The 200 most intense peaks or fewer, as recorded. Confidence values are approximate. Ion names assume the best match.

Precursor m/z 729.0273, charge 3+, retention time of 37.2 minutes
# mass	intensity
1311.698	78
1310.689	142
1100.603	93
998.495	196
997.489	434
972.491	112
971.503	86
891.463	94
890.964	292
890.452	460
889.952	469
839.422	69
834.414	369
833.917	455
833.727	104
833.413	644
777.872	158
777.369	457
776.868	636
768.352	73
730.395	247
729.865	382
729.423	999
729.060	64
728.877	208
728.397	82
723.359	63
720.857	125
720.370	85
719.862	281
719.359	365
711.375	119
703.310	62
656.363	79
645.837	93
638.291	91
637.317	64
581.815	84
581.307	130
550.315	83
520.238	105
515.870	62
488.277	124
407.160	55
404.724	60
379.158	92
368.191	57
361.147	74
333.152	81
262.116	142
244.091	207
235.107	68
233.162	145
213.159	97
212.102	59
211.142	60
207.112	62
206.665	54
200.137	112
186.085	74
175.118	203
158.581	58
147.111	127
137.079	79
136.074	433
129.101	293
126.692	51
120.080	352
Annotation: 175.118 y1 | 488.277 y8^2 | 581.307 y10^2 | 645.837 y11^2 | 719.359 y12^2 | 776.868 y13^2 | 833.413 y14^2 | 889.952 y15^2 | 971.503 y16^2 | 244.091 b3 | 407.160 b4 | 520.238 b5 | 637.317 y11-NH3^2 | 768.352 y13-NH3^2 | 379.158 a4 | 723.359 precursor-NH3^3 | 207.112 int(AY-CO) | 211.142 int(PL) | 235.107 int(AY) | 120.080 imm(F) | 136.074 imm(Y) | 137.079 imm(Y) isotope | 719.862 y12^2 isotope | 720.370 y12^2 2nd isotope | 777.369 y13^2 isotope | 777.872 y13^2 2nd isotope | 833.917 y14^2 isotope | 834.414 y14^2 2nd isotope | 890.452 y15^2 isotope
Peptide matches:
1. GDAYLIDFEGEPARPLHER (confidence 99%)
Chemical formula: C97H145N27O31; Calculated monoisotopic mass: 2184.0600 Da; Error: +0.0 ppm; Matched intensity: 54%; Bonds covered: 9 of 18; Measured neutral mass: 2184.060 Da; Residues the ladder does not order: G1-A3, G10-E11, P12-E18

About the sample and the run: Enzyme used for proteolysis: trypsin. Instrument used: Orbitrap Exploris 480. Fragmentation used: HCD.